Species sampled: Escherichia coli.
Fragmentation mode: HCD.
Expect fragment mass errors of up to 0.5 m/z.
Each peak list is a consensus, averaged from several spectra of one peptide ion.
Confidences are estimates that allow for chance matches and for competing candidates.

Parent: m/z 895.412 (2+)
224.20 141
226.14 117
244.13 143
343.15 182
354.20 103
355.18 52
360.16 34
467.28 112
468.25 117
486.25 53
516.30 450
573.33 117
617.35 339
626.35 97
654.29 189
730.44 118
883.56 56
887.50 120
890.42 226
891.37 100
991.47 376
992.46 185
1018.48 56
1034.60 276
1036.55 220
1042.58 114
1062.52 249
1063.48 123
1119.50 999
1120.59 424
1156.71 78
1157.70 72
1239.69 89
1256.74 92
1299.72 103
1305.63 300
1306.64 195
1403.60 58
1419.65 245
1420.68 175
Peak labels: 516.30 (y4) | 617.35 (y5) | 730.44 (y6) | 890.42 (y7) | 991.47 (y8) | 1062.52 (y9) | 1119.50 (y10) | 1305.63 (y11) | 1419.65 (y12) | 224.20 (b2-H2O) | 354.20 (b3-NH3) | 467.28 (b4-H2O) | 468.25 (b4-NH3) | 654.29 (b5-NH3) | 883.56 (b8-NH3) | 1042.58 (b9-H2O) | 1156.71 (b10-NH3) | 1256.74 (b11-H2O) | 343.15 (a3) | 891.37 (y7 13C) | 992.46 (y8 13C) | 1063.48 (y9 13C) | 1120.59 (y10 13C) | 1157.70 (b10-NH3 13C) | 1306.64 (y11 13C) | 1420.68 (y12 13C)
Likeliest peptide: QLENWGATC[+57.0215]ITPDER [0.99]
Modifications: carbamidomethylation on C9 | Calculated monoisotopic mass: 1788.8101 Da | Intensity explained: 79% | Cleavages seen: 9 of 14